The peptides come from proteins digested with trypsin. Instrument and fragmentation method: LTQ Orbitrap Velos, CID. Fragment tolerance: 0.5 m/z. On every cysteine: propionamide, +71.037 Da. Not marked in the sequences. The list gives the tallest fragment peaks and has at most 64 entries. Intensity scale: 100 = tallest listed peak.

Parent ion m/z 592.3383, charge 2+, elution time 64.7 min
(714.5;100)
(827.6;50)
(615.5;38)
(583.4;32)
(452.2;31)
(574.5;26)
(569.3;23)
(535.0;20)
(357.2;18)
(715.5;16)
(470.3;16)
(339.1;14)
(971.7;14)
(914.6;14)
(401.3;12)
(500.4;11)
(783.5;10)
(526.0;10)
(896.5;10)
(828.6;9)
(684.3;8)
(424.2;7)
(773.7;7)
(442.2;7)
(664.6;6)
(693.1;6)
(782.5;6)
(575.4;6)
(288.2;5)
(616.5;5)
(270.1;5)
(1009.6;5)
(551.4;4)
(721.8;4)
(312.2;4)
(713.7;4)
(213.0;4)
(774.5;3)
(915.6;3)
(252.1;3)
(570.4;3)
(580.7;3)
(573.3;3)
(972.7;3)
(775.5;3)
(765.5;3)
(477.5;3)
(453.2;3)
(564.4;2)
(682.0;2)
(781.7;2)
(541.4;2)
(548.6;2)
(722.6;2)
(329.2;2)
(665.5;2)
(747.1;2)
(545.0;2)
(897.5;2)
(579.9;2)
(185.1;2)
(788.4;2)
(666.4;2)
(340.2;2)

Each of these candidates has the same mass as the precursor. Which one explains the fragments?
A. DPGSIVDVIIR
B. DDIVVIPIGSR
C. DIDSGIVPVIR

(A)
Totals of matched b and y ions: 18 for A, 3 for B and 5 for C.

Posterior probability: 99%
Fragment assignments:
y(6) 714.5
y(7) 827.6
y(5) 615.5
parent-H2O²⁺ 583.4
b(5)-H2O 452.2
b(6) 569.3
y(10)²⁺ 535.0
b(4) 357.2
y(6) 13C 715.5
b(5) 470.3
b(4)-H2O 339.1
y(9) 971.7
y(8) 914.6
y(3) 401.3
y(4) 500.4
b(8) 783.5
y(10)-H2O²⁺ 526.0
b(9) 896.5
y(7) 13C 828.6
b(7) 684.3
y(2) 288.2
y(5) 13C 616.5
b(3) 270.1
b(10) 1009.6
b(6)-H2O 551.4
b(2) 213.0
y(8) 13C 915.6
b(6) 13C 570.4
y(9) 13C 972.7
b(8)-H2O 765.5
b(5)-H2O 13C 453.2
a(6) 541.4